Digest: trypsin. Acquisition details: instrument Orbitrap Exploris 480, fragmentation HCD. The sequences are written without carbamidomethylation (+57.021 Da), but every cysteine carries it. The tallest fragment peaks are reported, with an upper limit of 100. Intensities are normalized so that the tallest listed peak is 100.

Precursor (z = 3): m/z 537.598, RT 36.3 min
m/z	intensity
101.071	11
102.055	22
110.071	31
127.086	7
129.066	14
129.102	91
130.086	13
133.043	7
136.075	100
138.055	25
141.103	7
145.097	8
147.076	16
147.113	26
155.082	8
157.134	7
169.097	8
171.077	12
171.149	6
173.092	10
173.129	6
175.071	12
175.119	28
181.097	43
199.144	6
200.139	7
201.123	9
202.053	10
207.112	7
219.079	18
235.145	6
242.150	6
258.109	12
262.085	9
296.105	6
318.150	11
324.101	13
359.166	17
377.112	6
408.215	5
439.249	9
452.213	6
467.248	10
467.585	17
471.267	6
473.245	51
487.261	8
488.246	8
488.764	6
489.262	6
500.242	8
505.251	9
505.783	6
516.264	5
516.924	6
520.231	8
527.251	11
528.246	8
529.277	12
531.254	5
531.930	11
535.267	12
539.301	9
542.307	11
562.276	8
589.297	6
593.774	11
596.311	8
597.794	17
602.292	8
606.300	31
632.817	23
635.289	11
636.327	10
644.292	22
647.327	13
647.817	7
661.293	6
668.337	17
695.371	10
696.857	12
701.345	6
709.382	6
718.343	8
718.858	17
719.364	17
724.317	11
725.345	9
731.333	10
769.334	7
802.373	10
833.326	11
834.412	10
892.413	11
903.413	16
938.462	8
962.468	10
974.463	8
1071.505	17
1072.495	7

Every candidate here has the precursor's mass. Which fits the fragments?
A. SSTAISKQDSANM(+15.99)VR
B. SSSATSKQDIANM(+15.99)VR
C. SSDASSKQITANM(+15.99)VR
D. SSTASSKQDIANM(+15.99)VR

Answer: D, SSTASSKQDIANM(+15.99)VR. The b and y ion matches total 7 for A, 9 for B, 5 for C and 11 for D.

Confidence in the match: high
Annotation: imm(Q) 101.071 | a2 147.076 | b2 175.071 | y1 175.119 | b3-H2O 258.109 | y4-CH4SO 471.267 | precursor-CH4SO 3+ 516.264 | precursor-NH3 3+ 531.930 | y4 535.267 | y5-CH4SO 542.307 | y10 2+ 589.297 | y5 606.300 | y11 2+ 632.817 | y12 2+ 668.337 | y13 2+ 718.858 | y13 2+ iso1 719.364 | y7 834.412 | b9 892.413 | y8 962.468